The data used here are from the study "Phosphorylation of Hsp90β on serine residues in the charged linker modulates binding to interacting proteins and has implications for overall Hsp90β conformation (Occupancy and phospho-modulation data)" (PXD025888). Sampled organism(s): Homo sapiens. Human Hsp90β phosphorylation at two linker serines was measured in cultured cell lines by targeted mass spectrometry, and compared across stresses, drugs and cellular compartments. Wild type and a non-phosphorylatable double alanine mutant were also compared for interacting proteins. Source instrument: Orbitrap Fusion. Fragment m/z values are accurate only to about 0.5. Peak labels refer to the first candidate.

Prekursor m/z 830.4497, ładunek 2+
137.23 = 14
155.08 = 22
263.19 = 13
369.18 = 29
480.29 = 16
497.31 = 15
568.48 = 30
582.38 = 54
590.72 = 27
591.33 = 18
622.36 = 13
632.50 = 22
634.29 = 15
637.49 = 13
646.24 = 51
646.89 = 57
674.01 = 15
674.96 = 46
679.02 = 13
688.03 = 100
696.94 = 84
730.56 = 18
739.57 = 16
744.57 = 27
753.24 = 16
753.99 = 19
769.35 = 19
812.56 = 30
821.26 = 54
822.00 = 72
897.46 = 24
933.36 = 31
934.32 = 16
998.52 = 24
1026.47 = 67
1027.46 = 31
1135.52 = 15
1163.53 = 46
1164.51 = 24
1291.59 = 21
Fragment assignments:
155.08  y1 +K(+8)
369.18  y3 +TL
497.31  y4 +Q
634.29  y5 +H
622.36  b5
769.35  b6 +F
897.46  b7 +Q
1026.47  b8 +E
1163.53  b9 +H
582.38  b9^2+
1291.59  b10 +Q
646.24  b10^2+
696.94  b11^2+ +T
480.29  y4-NH3
263.19  b2-NH3
998.52  a8
1135.52  a9
821.26  p-H2O^2+
1027.46  b8 isotope
1164.51  b9 isotope
Interpretation: LR(+10)ENVFQEHQTLK(+8)
Certainty: secure, 99%
Other contenders: none
Mods: a heavy SILAC label on R2 and a heavy SILAC label on K13
Calculated mass: 1658.8859 Da
Precursor mass error: -0.6 ppm
Bonds covered: 8 of 12
Taxon: Homo sapiens
Stretches of unproven order: L1-V5